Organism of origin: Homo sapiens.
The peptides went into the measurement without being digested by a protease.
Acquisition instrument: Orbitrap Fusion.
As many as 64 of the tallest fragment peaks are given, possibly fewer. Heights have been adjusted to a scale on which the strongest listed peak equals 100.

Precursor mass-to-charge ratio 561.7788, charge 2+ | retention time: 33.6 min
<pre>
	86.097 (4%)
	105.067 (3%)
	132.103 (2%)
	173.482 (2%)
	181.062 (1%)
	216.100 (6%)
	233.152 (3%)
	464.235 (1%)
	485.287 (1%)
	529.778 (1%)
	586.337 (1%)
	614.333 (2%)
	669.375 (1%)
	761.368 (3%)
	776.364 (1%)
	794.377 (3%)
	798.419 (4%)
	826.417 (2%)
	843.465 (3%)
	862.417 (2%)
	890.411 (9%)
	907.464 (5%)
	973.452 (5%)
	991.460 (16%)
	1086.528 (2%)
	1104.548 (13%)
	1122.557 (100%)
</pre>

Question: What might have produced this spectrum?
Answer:
1) SQIREM[+15.9949]ETL, very high

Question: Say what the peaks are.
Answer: p (1122.557), b8 (991.460), b7 (890.411), b2 (216.100), y7 (907.464), b8-H2O (973.452), imm. L/I (86.097), b6 (761.368), y7-CH4SO (843.465), y2 (233.152), y6 (794.377), y1 (132.103), a7 (862.417), b7-CH4SO (826.417), b5 (614.333), a5 (586.337), p-CH4SO(2+) (529.778), b4 (485.287), y6-H2O (776.364)

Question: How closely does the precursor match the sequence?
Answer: Calc. m/z 561.7766, error +3.9 ppm.